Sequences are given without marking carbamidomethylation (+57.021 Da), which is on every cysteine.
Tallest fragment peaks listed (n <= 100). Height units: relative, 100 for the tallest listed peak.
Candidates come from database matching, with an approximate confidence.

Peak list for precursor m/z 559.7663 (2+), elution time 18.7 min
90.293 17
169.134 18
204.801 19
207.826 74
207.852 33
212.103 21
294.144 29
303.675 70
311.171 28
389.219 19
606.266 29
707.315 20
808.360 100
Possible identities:
#1 NPVTTGCNQK, probability 99%
Elemental formula: C44H75N15O17S
Theoretical neutral mass: 1117.5186 Da
Error: -0.5 ppm
Intensity explained: 52%
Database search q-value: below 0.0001
Residues whose order the peaks leave open: N1-P2, G6-C7, N8-K10
Interpreted peaks: b2 = 212.103; b3-NH3 = 294.144; b3 = 311.171; y3 = 389.219; y5 = 606.266; y6 = 707.315; y7 = 808.360

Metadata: The sample was prepared from Burkholderia sp. H5.7(2011). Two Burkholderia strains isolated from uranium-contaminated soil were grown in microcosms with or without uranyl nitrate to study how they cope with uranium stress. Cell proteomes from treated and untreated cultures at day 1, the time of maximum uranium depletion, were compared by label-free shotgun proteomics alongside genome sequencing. Recorded for this sample: strain: SRS-46; genome: SAMN08567954; material: cells; treatment: untreated (no uranium); dose: 0 µM uranium; time: 1 day; medium: 4 M medium with 0.04% yeast extract. Proteins were proteolysed with trypsin. Data were collected on Q Exactive.